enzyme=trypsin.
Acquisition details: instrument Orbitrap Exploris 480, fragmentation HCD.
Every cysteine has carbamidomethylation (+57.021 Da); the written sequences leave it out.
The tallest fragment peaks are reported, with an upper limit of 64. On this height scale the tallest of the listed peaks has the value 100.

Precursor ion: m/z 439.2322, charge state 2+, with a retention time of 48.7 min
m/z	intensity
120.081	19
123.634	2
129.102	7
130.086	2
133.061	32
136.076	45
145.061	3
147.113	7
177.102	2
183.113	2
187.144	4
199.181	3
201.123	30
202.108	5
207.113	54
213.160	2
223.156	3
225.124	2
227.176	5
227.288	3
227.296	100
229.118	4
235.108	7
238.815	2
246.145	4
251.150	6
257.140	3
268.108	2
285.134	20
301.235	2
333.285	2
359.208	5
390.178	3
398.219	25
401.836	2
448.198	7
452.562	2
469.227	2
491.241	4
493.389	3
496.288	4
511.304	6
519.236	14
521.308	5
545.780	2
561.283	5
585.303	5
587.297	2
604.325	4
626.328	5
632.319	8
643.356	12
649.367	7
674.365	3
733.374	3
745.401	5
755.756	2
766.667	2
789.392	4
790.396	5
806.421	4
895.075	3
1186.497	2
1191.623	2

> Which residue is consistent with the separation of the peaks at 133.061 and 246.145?
Measured gap 113.084 versus residue mass 113.084: a match to leucine or isoleucine (L/I).

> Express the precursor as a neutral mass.
Multiplying (m/z − 1.00728) by 2 gives a neutral mass of 876.450 Da.

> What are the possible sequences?
AYFHLLN (0.99)

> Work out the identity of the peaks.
[(207.113, "a2"), (136.076, "Imm-Y"), (133.061, "y1"), (398.219, "int(FHL)"), (120.081, "Imm-F"), (519.236, "b4"), (643.356, "y5"), (632.319, "b5"), (235.108, "b2"), (448.198, "int(YFH)"), (511.304, "int(FHLL)"), (745.401, "b6"), (561.283, "int(YFHL)"), (626.328, "y5-NH3"), (604.325, "a5"), (789.392, "y6-NH3"), (491.241, "a4"), (229.118, "y2-NH3"), (806.421, "y6"), (496.288, "y4"), (246.145, "y2")]

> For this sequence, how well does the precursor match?
Theoretical m/z = 439.2320, thus error = +0.5 ppm.